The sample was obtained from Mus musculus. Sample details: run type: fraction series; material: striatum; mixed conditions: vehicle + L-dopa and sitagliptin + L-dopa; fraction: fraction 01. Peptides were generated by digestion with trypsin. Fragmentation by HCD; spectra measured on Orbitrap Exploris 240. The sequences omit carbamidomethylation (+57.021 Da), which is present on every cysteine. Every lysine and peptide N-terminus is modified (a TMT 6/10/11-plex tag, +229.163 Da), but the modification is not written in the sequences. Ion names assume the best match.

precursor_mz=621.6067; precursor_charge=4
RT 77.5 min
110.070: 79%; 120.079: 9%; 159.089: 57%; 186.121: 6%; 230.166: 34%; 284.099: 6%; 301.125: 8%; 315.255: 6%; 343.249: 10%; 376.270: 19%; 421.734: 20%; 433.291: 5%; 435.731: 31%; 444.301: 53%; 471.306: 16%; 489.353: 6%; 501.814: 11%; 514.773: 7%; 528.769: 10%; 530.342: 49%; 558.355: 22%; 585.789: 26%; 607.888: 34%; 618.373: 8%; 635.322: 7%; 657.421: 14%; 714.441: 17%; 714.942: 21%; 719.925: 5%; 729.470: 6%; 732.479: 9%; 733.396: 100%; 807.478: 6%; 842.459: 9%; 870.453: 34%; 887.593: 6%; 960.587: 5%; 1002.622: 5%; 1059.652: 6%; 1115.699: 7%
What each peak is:
- 376.270: y1 +K
- 433.291: y2 +G
- 530.342: y3 +P
- 887.593: y4 +K
- 444.301: y4 2+
- 1002.622: y5 +D
- 501.814: y5 2+
- 1115.699: y6 +L
- 558.355: y6 2+
- 607.888: y7 2+ +V
- 657.421: y8 2+ +V
- 714.441: y9 2+ +N
- 807.478: y10 2+ +W
- 343.249: b1 +L
- 471.306: b2 +Q
- 618.373: b3 +F
- 733.396: b4 +D
- 870.453: b5 +H
- 435.731: b5 2+
- 528.769: b6 2+ +W
- 585.789: b7 2+ +N
- 635.322: b8 2+ +V
- 315.255: a1
- 842.459: a5
- 301.125: internal WN
- 110.070: immonium H
- 120.079: immonium F
- 159.089: immonium W
- 230.166: tag ion
- 714.942: y9 2+ 13C
Best candidate: LQFDHWNVVLDKPGK
Estimated confidence: 99%
Modifications: only the fixed ones; Formula: C108[13C]12H186N25[15N]3O28; Monoisotopic mass: 2482.4305 Da; Backbone bonds with an ion: 14 of 14; Taxon: Mus musculus; Measured neutral mass: 2482.398 Da; Order not shown by the fragments: none